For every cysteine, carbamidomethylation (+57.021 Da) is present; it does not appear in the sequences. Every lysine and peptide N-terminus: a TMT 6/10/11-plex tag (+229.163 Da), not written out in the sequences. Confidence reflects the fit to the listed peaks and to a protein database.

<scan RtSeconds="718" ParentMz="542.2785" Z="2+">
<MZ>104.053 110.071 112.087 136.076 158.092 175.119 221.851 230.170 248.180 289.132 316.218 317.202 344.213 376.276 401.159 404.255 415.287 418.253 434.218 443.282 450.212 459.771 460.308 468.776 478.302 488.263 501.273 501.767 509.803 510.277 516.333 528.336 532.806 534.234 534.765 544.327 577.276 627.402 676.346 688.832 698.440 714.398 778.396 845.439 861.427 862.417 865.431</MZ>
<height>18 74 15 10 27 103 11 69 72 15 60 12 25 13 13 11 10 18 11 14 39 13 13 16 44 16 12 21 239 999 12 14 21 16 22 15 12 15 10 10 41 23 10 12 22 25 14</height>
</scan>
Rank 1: NVTM[Oxidation]SMR
P(correct): 90%
Alternative assignments: n/a
Modifications: oxidation on M4; Monoisotopic mass: 1082.5415 Da; Error: +0.8 ppm; Explained intensity: 63%; Bond coverage: 5 of 6; Protein's organism: Oceanidesulfovibrio marinus; Neutral mass: 1082.542 Da; Residues the ladder does not order: M4-S5
What each peak is: 510.277 is precursor-CH4SO++; 175.119 is y1; 230.170 is cleaved tag; 316.218 is a1; 158.092 is y1-NH3; 344.213 is b1; 714.398 is b5-CH4SO; 104.053 is imm. M; 544.327 is b3; 289.132 is y2-NH3; 112.087 is imm. R-NH3; 443.282 is b2; 516.333 is a3; 577.276 is y5-CH4SO; 845.439 is b6-CH4SO; 778.396 is b5; 676.346 is y6-CH4SO; 415.287 is a2

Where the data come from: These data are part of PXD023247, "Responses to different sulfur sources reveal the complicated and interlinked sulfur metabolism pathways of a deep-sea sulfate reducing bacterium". The specimen is from Oceanidesulfovibrio marinus. The sample: run type: fraction series; strain: CS1; material: cells. Digestion of the proteins employed trypsin. Run on Q Exactive Plus, fragmented with HCD.